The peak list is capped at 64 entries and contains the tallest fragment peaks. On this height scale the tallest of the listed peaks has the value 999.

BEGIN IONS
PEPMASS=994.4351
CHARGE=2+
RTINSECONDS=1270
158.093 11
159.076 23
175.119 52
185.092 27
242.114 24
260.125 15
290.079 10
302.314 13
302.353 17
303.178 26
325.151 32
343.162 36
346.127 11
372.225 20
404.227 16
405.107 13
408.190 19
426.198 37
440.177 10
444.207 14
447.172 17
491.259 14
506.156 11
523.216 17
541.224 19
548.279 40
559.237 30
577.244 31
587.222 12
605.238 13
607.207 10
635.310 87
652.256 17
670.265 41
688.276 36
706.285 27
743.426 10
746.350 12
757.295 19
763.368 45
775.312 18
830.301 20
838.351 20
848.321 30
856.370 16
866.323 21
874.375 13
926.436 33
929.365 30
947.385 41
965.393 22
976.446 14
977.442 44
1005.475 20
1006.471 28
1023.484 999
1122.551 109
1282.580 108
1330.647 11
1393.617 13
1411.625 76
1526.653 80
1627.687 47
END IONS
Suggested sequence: TGTTTDEC[+57.0215]VPYQSGSTGAR 0.99
Backbone bonds with an ion: 16 of 18
Observed mass: 1986.856 Da
Residues the ladder does not order: T1-G2, G17-A18
Ion assignments:
ion	m/z
y1-NH3	158.093
b2	159.076
y1	175.119
b3-H2O	242.114
b3	260.125
internal-EC[+57.0215]	290.079
y3	303.178
b4-H2O	343.162
internal-TDE	346.127
y4	404.227
internal-DEC[+57.0215]	405.107
b5-H2O	444.207
internal-TTDE	447.172
y5	491.259
internal-TDEC[+57.0215]	506.156
y6	548.279
b6-H2O	559.237
b6	577.244
y7	635.310
b7-H2O	688.276
b7	706.285
y8-NH3	746.350
y8	763.368
b8-H2O	848.321
y16-NH3²⁺	856.370
b8	866.323
y9	926.436
b9-H2O	947.385
b9	965.393
y10-H2O	1005.475
y10-NH3	1006.471
y10	1023.484
y11	1122.551
y12	1282.580
y13-H2O	1393.617
y13	1411.625
y14	1526.653
y15	1627.687

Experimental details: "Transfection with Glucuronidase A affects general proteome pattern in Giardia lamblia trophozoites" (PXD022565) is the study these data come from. Sampled organism(s): Giardia duodenalis assemblage B. Experimental condition: strain: WBC6; material: trophozoites; genotype: wild type (untransfected); medium: modified TYI-S-33. The digesting enzyme was trypsin. Mass spectrometer: Q Exactive HF. Fragmentation method: HCD.